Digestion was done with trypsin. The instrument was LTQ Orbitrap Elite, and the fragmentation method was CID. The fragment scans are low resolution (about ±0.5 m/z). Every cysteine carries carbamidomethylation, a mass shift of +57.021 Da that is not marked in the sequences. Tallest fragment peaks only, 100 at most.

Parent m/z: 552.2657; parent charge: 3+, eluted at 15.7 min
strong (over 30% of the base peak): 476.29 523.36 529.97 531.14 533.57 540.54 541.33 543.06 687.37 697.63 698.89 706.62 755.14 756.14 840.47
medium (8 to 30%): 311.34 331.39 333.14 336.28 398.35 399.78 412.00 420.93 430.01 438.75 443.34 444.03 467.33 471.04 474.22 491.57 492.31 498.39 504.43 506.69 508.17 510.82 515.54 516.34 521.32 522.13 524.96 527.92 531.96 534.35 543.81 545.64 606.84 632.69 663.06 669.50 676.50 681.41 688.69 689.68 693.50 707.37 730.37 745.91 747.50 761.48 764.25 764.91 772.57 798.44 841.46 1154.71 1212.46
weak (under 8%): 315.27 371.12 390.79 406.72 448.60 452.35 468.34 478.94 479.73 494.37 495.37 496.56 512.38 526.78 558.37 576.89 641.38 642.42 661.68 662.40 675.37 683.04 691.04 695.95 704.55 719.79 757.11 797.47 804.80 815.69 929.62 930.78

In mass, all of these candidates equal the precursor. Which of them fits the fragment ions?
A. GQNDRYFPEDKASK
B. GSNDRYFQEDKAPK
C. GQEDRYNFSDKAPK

B
In terms of matched b and y ions, the counts are 3 for A, 16 for B and 8 for C.

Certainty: firm, 99%
Ions assigned: 315.27: y3, 420.93: b7(2+), 443.34: y4, 504.43: y12(3+), 533.57: y13(3+), 558.37: y5, 606.84: b10(2+), 641.38: y10(2+), 675.37: b6-18, 687.37: y6, 698.89: y11(2+), 706.62: b12(2+), 755.14: b13(2+), 756.14: y12(2+), 840.47: b7, 841.46: b7 isotope, 1212.46: b10